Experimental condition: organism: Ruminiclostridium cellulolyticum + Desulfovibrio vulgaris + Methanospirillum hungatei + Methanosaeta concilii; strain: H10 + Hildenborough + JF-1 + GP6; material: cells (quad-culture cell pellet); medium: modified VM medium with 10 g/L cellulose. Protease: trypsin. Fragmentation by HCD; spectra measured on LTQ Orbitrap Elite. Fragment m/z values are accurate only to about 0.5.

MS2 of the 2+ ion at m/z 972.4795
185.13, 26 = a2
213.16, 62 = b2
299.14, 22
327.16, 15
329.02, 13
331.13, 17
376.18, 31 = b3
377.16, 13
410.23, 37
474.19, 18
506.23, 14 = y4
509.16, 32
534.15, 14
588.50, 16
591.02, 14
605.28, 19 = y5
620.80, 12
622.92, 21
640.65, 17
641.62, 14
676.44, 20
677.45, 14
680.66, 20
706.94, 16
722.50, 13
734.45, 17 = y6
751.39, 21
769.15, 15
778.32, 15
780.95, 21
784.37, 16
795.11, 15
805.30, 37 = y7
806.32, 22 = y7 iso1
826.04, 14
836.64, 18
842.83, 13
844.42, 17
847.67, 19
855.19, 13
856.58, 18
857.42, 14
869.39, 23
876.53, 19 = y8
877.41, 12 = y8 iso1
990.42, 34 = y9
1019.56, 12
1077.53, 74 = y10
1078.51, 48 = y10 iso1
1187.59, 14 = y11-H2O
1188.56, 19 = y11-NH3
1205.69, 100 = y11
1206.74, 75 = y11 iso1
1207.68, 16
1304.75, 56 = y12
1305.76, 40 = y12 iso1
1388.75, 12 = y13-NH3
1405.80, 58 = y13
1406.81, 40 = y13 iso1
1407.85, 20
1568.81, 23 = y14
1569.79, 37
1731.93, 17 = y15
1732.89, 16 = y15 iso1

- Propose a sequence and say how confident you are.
  VIYYTVQSNAAEVEAMR
Confidence: very strong

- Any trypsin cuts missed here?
  Zero.